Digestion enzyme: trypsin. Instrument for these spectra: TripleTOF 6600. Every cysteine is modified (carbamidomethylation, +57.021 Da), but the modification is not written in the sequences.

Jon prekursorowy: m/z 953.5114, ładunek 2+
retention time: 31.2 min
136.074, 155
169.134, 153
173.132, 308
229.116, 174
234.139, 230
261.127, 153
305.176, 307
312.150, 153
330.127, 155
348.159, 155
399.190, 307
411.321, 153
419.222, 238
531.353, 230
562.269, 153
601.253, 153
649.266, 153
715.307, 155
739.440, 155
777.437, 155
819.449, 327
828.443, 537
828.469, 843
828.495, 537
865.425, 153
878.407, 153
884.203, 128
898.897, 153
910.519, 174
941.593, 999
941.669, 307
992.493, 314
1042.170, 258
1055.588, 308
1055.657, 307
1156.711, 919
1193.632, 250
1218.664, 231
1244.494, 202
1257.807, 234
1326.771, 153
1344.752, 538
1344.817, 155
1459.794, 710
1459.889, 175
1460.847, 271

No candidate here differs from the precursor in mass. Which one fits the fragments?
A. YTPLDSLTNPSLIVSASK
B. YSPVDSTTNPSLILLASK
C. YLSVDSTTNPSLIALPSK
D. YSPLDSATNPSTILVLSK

Answer: B
b and y ions with a match: 1 for A, 9 for B, 0 for C and 2 for D.

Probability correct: 99%
Fragment annotation: 136.074: Y immonium; 305.176: y3; 348.159: b3; 399.190: int SPVD; 531.353: y5; 819.449: y16-H2O++; 828.469: y16++; 941.593: y9; 1055.657: y10; 1156.711: y11; 1326.771: y13-H2O; 1344.752: y13; 1459.794: y14